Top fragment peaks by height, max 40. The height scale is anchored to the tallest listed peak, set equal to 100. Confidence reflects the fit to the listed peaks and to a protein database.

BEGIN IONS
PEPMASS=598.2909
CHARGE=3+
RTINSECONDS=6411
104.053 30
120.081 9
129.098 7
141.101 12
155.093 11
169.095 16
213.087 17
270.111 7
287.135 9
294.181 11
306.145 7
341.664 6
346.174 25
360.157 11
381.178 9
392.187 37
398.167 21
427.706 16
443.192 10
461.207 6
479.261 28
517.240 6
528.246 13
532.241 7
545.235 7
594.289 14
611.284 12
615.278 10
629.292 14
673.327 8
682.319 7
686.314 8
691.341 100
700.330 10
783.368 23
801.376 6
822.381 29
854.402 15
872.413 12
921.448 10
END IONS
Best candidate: PAPDFTATAVMPDGQFK (very high, 99%)
Mods: none
Monoisotopic mass: 1791.8502 Da
Precursor mass error: +0.4 ppm
Bond coverage: 12 of 16
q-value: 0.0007
Source protein: Peroxiredoxin-1 (PRDX1, P0CB50)
Residues: 11-27
Residues the ladder does not order: P1-A2, P3-D4, G14-Q15, F16-K17
Identified fragments:
mz,ion
104.053,imm(M)
120.081,imm(F)
141.101,a2
169.095,b2
213.087,int PD
270.111,int PDG
294.181,y2
346.174,y6^2
360.157,int PDF
381.178,b4
398.167,int PDGQ
443.192,int VMPD
479.261,y4
528.246,b5
532.241,int PDFTA
545.235,int PDGQF
594.289,y5
611.284,b6-H2O
629.292,b6
673.327,y6-H2O
682.319,b7-H2O
691.341,y6
700.330,b7
783.368,b8-H2O
801.376,b8
822.381,y7
854.402,b9-H2O
872.413,b9
921.448,y8

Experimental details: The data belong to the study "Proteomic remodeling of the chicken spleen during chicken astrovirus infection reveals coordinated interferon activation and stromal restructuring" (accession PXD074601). The biological source of the sample is Gallus gallus. Spleen homogenized in SDS buffer, FASP digestion with trypsin/LysC after TCEP reduction and MMTS alkylation; nanoAcquity UPLC RP-18 160 min gradient, Q Exactive, data-dependent top-12 MS/MS, label-free quantification. Conditions of this sample: strain: specific-pathogen-free White Leghorn; material: spleen; time: 4 days post-infection. The protein sample was treated with trypsin for digestion. Acquisition instrument: Q Exactive.